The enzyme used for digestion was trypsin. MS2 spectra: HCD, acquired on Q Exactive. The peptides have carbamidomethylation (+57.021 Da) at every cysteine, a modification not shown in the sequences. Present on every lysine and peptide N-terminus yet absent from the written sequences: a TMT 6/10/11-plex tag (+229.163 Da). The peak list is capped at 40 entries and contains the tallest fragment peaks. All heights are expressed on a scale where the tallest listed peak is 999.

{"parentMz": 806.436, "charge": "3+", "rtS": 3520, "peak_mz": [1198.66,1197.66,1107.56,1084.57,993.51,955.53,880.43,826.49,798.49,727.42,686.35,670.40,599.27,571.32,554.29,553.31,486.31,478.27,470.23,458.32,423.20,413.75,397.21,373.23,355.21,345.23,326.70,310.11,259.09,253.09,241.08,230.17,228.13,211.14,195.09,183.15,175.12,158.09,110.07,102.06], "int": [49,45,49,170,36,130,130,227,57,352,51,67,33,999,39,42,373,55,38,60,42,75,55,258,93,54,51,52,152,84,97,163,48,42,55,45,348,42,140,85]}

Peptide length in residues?
20 residues long.

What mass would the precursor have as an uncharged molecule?
It is 2416.286 Da, since (m/z − 1.00728) × 3 gives that value.

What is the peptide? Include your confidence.
E(me)LPSGVEELLNLGHDPLADR
Est. probability: 90%

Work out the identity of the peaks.
y1 175.12
y5 571.32
y6 686.35
y8 880.43
y9 993.51
y10 1107.56
b1 373.23
b2 486.31
b4 670.40
b5 727.42
b6 826.49
b7 955.53
b8 1084.57
b9 1197.66
y1-NH3 158.09
y5-H2O 553.31
a1 345.23
a2 458.32
a6 798.49
internal LP-CO 183.15
internal GH 195.09
internal LP 211.14
internal LN 228.13
internal EE-H2O 241.08
internal HD 253.09
internal EE 259.09
internal GHD 310.11
internal DPLA 397.21
internal LGHD 423.20
internal PSGVE 470.23
internal PSGVEE 599.27
immonium E 102.06
immonium H 110.07
tag ion 230.17
b9 isotope 1198.66

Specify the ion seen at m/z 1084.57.
m/z 1084.57 is assigned as b8, that is, the first 8 residues (ELPSGVEE), charge 1+.

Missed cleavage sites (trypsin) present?
None present.

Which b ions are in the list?
b1, b2, b4, b5, b6, b7, b8 and b9.

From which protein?
Major vault protein (Mvp, Q9EQK5), residues 418 to 437.